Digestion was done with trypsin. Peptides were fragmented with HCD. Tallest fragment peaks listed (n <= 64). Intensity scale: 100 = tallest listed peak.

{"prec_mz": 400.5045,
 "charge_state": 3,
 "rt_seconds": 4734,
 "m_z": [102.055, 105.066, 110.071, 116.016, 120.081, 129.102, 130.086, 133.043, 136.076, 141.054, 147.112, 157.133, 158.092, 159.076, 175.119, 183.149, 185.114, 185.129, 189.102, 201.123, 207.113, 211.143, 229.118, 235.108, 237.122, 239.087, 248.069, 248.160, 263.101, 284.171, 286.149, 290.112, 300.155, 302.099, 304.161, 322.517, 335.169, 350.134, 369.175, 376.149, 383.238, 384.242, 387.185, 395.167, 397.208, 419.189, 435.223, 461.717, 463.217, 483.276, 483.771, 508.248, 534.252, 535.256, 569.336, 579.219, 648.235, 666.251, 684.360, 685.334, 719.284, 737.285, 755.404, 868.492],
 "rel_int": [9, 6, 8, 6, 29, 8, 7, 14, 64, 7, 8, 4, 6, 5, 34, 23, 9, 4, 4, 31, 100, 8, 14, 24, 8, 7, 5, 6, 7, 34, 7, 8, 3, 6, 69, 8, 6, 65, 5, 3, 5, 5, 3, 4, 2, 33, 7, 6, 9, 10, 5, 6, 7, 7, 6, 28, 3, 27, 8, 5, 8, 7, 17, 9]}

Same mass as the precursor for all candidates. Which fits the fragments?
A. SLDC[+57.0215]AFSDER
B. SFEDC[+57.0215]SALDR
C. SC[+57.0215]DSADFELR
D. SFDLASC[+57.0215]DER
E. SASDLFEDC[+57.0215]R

It is D, SFDLASC[+57.0215]DER. b and y ions that find a matching peak: 4 for A, 2 for B, 2 for C, 11 for D and 4 for E.

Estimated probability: 99%
Peak identities: imm. E at 102.055; imm. F at 120.081; imm. C(cam) at 133.043; internal LA-CO at 157.133; y1-NH3 at 158.092; internal AS at 159.076; y1 at 175.119; internal LA at 185.129; internal DL-CO at 201.123; a2 at 207.113; internal DL at 229.118; b2 at 235.108; internal SC[+57.0215] at 248.069; internal FD at 263.101; y2-H2O at 286.149; y4^2+ at 290.112; internal DLA at 300.155; y2 at 304.161; b3 at 350.134; internal DLAS at 387.185; y3 at 419.189; a4 at 435.223; b4 at 463.217; b5 at 534.252; y4 at 579.219; y5-H2O at 648.235; y5 at 666.251; y6-H2O at 719.284; y6 at 737.285